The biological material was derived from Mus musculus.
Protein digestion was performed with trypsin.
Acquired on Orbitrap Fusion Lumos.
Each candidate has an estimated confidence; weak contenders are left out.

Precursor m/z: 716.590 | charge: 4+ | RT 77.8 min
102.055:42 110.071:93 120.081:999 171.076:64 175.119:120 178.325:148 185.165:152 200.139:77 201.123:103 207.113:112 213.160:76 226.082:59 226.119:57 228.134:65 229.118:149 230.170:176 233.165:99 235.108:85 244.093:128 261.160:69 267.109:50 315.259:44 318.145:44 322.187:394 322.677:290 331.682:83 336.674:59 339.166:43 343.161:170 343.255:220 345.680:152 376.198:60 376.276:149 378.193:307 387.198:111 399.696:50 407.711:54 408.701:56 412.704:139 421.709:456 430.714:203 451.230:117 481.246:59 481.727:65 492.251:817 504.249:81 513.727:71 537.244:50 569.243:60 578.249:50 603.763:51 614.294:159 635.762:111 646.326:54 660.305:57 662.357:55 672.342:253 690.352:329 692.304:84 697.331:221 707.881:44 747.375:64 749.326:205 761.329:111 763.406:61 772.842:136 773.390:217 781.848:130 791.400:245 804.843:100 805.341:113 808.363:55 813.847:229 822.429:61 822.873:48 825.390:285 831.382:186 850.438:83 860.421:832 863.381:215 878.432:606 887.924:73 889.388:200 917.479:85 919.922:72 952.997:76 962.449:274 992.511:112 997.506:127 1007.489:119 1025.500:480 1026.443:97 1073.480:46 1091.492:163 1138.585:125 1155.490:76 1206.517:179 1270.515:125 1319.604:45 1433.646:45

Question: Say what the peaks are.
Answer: immonium F (120.08), b6-H2O (860.42), b2 (492.25), b6 (878.43), b7 (1025.50), y2 (322.19), b4 (690.35), y6-CH4SO (825.39), y7-CH4SO (962.45), b4-H2O (672.34), b5 (791.40), y12 2+ (813.85), y5-CH4SO (697.33), b1 (343.26), b5-H2O (773.39), y13 2+ (863.38), y11 2+ (749.33), y6 (889.39), y13-CH4SO 2+ (831.38), y9-CH4SO (1206.52), tag ion (230.17), internal VEN (343.16), y8-CH4SO (1091.49), y4 (614.29), internal LV-CO (185.17), internal VE (229.12), y12-CH4SO 2+ (781.85), internal EN (244.09), a7 (997.51), b8 (1138.59), y9 (1270.52), y1 (175.12), b7-H2O (1007.49), y3 (451.23), y12-NH3 2+ (805.34), internal SF-CO (207.11), y9 2+ (635.76), y5 (761.33), internal VE-CO (201.12), y12-H2O 2+ (804.84), internal FL-CO (233.17), y7 (1026.44), immonium H (110.07), internal SF (235.11), y10 2+ (692.30), a6 (850.44), internal NL-CO (200.14), y8 (1155.49), internal LV (213.16), y14-CH4SO 2+ (887.92), y14 2+ (919.92), y7 2+ (513.73), internal FL (261.16), y7-CH4SO 2+ (481.73), internal NL (228.13), a5 (763.41), y8-H2O 2+ (569.24), internal EN-H2O (226.08), y10-CH4SO 2+ (660.31), y3 2+ (226.12), a4 (662.36), y9-CH4SO 2+ (603.76), internal EH (267.11), y8 2+ (578.25), y10-CH4SO (1319.60), y11-CH4SO (1433.65), a1 (315.26), immonium E (102.06)

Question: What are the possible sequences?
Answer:
#1 [+229.1629]-LC[+45.9877]PTTSFLVENLDEHQM[+15.9949]YEFR (0.99)

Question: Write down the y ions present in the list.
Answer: y1, y2, y3, y4, y5, y6, y7, y8, y9, y10, y11, y12, y13 and y14.